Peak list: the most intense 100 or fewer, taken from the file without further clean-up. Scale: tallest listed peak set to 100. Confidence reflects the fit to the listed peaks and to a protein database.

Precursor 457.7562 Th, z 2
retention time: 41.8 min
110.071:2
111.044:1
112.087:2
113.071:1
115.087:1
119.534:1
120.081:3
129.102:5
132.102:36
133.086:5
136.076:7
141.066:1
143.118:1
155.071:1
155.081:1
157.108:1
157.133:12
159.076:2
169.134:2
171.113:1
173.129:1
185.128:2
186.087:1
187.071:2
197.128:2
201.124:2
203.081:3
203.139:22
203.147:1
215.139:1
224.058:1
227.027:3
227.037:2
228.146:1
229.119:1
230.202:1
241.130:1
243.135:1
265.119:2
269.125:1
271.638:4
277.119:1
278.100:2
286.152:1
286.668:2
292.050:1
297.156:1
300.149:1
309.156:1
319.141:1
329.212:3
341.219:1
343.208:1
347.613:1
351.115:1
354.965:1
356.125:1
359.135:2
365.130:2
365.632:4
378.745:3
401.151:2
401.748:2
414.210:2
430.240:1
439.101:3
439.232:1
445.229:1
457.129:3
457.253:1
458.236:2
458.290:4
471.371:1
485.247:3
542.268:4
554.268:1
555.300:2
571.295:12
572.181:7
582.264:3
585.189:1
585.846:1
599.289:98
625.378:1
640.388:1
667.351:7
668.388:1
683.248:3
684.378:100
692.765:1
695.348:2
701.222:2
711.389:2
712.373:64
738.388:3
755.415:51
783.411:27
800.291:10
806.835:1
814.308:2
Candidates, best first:
1. REAGAGGLAI | 99%
Modified residues: none
Elemental formula: C38H67N13O13
Precursor mass error: -0.3 ppm
Share of listed intensity explained: 72%
Backbone bonds with an ion: 7 of 9
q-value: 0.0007
Protein: Filamin-A (FLNA, P21333)
Organism: Homo sapiens
Observed mass: 913.498 Da
Residues whose order the peaks leave open: R1-E2, A3-G4
Identified fragments:
* 684.378 = a8
* 599.289 = b7
* 712.373 = b8
* 755.415 = a9
* 132.102 = y1
* 783.411 = b9
* 203.139 = y2
* 571.295 = a7
* 542.268 = b6
* 271.638 = b6 2+
* 485.247 = b5
* 582.264 = b7-NH3
* 414.210 = b4
* 695.348 = b8-NH3
* 112.087 = imm. R-NH3
* 185.128 = y2-H2O
* 300.149 = b7 2+
* 286.152 = b2
* 457.253 = a5
* 269.125 = b2-NH3
* 143.118 = internal GL-CO
* 171.113 = internal GL
* 186.087 = internal GAG

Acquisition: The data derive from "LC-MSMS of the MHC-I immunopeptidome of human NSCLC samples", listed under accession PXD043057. Sample: Homo sapiens. Sample details: material: lung tumor tissue; clinical group: non-small cell lung carcinoma; extract: MHC class I immunoprecipitation (W6/32), eluted peptides. Take into account that no protease digestion was applied to these peptides. MS used: orbitrap.